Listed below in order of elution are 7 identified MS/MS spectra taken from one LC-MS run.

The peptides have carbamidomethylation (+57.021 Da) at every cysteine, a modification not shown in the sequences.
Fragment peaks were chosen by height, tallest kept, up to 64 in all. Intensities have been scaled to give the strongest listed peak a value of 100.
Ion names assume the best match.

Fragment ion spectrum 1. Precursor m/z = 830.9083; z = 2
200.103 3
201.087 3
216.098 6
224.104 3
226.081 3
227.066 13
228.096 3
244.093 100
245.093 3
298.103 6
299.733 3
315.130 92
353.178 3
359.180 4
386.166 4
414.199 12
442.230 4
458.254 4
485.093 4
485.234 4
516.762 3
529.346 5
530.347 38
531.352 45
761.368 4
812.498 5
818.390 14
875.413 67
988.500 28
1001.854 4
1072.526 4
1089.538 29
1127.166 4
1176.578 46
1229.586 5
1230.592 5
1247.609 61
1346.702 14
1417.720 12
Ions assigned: 244.093 b2; 315.130 b3; 875.413 y9; 1247.609 y13; 1176.578 y12; 1089.538 y11; 988.500 y10; 818.390 y8; 227.066 b2-NH3; 414.199 b4; 1417.720 y15; 216.098 a2; 298.103 b3-NH3; 1230.592 y13-NH3; 1229.586 y13-H2O; 485.234 b5; 1072.526 y11-NH3; 761.368 y7; 226.081 b2-H2O; 200.103 internal QA
Possible identities:
  DQAVASTLGGGGTHYAR (99%)

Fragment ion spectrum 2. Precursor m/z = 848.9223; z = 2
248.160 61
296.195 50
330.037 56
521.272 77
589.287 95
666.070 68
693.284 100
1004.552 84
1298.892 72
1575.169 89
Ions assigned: 693.284 b5; 1004.552 y8; 521.272 y4; 248.160 y2
Possible identities:
  REYEDRLVDCLTK (90%)

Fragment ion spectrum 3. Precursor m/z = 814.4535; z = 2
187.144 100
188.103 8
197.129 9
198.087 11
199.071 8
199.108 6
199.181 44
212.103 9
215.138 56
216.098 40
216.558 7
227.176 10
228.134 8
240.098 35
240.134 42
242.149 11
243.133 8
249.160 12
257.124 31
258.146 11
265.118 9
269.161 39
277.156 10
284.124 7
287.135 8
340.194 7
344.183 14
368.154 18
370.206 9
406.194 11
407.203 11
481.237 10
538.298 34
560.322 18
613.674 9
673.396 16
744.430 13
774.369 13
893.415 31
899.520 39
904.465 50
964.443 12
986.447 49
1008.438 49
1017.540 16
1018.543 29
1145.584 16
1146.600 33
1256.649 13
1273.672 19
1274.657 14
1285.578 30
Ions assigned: 904.465 y7; 199.181 a2; 1273.672 y10; 560.322 y4; 673.396 y5; 1017.540 y8; 1256.649 y10-NH3; 744.430 y6; 258.146 y2-H2O; 227.176 b2
Possible identities:
  LLQQQLCALRQEK (99%)

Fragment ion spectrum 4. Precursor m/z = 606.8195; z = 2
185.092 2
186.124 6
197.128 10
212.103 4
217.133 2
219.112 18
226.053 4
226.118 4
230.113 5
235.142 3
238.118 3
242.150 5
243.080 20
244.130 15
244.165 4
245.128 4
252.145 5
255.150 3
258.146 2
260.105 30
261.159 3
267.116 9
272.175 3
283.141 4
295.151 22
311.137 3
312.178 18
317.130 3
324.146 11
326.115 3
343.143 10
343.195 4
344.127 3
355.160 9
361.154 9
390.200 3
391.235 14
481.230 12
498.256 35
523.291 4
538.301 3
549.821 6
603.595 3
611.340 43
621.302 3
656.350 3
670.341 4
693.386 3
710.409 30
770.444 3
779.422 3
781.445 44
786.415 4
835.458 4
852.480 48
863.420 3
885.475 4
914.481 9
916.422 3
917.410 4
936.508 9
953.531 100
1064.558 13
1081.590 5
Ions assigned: 953.531 y8; 852.480 y7; 781.445 y6; 611.340 y4; 498.256 y3; 710.409 y5; 260.105 b2; 295.151 y2-NH3; 243.080 b2-NH3; 312.178 y2; 244.130 internal TAA; 1064.558 y9-NH3; 481.230 y3-NH3; 324.146 internal WH; 343.143 b3-H2O; 361.154 b3; 936.508 y8-NH3; 230.113 internal QT; 242.150 internal AAV; 1081.590 y9; 212.103 internal QT-H2O; 343.195 internal TAAV; 226.118 internal TAA-H2O; 835.458 y7-NH3; 693.386 y5-NH3; 344.127 b3-NH3
Possible identities:
  MQTAAVLWHR (99%)

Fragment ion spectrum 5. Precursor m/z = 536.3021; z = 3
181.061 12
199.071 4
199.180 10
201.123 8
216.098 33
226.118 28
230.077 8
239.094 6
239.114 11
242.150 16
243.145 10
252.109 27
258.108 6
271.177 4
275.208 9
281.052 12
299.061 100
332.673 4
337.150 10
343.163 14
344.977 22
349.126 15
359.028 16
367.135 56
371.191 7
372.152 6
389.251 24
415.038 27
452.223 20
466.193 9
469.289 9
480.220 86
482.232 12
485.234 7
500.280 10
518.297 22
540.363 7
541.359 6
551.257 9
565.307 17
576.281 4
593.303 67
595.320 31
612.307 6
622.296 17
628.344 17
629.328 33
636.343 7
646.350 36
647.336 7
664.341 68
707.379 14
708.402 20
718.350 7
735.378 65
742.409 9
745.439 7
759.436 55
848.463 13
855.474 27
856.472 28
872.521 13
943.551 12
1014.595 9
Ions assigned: 480.220 b4; 664.341 b6; 593.303 b5; 735.378 b7; 367.135 b3; 759.436 y6; 646.350 y5; 629.328 y5-NH3; 252.109 b2; 389.251 y3; 518.297 y4; 452.223 a4; 565.307 a5; 628.344 y5-H2O; 242.150 internal IQ; 349.126 b3-H2O; 707.379 a7; 343.163 internal NDL; 848.463 b8; 872.521 y7; 943.551 y8; 243.145 internal NK; 500.280 y4-H2O; 1014.595 y9; 275.208 y2; 742.409 y6-NH3; 230.077 internal ND; 371.191 internal IQE; 718.350 b7-NH3; 485.234 internal IQEN; 636.343 a6; 258.108 internal QE; 372.152 internal QEN; 576.281 b5-NH3; 332.673 b6 2+
Possible identities:
  HNDLIAAIIQENKK (99%)

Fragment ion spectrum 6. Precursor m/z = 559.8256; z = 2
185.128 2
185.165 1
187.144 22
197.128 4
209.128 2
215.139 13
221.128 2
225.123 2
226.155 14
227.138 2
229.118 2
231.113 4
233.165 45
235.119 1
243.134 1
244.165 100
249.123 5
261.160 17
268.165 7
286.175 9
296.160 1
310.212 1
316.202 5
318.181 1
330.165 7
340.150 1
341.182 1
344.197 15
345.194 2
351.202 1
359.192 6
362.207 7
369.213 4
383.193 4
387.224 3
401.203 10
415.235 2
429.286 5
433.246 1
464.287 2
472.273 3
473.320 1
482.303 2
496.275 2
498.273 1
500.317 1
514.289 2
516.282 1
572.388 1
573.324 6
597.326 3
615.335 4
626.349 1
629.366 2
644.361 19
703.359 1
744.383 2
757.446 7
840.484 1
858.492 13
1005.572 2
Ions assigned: 244.165 y2; 233.165 a2; 187.144 internal TI-CO; 644.361 y6; 261.160 b2; 344.197 b3-H2O; 226.155 y2-H2O; 215.139 internal TI; 858.492 y8; 401.203 internal ATLD; 286.175 internal TIA; 268.165 internal TIA-H2O; 362.207 b3; 330.165 internal TLD; 757.446 y7; 359.192 y3; 573.324 y5; 249.123 internal FT; 197.128 internal TI-H2O; 231.113 internal FT-H2O; 387.224 internal TIAT; 472.273 y4; 221.128 internal FT-CO; 185.128 internal IA; 229.118 internal LD; 629.366 b6-H2O; 227.138 y2-NH3; 341.182 y3-H2O; 626.349 y6-H2O; 840.484 y8-H2O; 433.246 internal FTIA
Possible identities:
  LFTIATLDPK (99%)

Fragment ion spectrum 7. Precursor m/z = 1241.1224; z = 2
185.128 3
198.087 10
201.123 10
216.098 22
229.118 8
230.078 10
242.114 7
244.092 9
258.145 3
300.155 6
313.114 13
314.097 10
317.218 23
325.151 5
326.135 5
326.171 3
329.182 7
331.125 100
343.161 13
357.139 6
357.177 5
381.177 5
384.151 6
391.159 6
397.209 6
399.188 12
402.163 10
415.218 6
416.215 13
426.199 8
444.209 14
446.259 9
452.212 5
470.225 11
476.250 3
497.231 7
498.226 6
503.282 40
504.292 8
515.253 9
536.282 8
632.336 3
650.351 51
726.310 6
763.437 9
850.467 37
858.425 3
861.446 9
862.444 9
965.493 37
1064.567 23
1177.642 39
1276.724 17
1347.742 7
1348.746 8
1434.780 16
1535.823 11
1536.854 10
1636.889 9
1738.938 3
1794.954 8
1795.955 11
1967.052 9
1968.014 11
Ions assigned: 331.125 b3; 650.351 y6; 503.282 y5; 1177.642 y11; 850.467 y8; 965.493 y9; 1064.567 y10; 317.218 y3; 216.098 b2; 1276.724 y12; 1434.780 y14; 444.209 b4; 343.161 internal NDL; 416.215 a4; 313.114 b3-H2O; 1795.955 y18 iso1; 1535.823 y15; 314.097 b3-NH3; 198.087 b2-H2O; 201.123 internal SI; 230.078 internal ND; 1636.889 y16; 515.253 b5; 446.259 y4; 763.437 y7; 244.092 internal AGD; 1348.746 y13 iso1; 229.118 internal DL; 426.199 b4-H2O; 1794.954 y18; 1347.742 y13; 497.231 b5-H2O; 300.155 internal DLA; 726.310 b8-H2O; 415.218 internal LVDS; 391.159 internal FGEG; 498.226 b5-NH3; 357.177 internal DLAG; 632.336 y6-H2O; 258.145 internal SAV; 185.128 internal LA
Possible identities:
  TNDLAGDGTTTSAVLVDSIFGEGLK (99%)

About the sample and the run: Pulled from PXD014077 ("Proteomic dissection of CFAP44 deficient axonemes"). The biological source of the sample is Leishmania mexicana MHOM/GT/2001/U1103. Experimental condition: strain: MHOM/GT/2001/U1103 Cas9 T7; material: flagellar skeletons (axonemes) of promastigotes; genotype: parental (Cas9 T7); extract: detergent- and salt-insoluble flagellar skeleton fraction. Peptides were produced with trypsin as the protease. Recorded with HCD fragmentation (instrument: Q Exactive).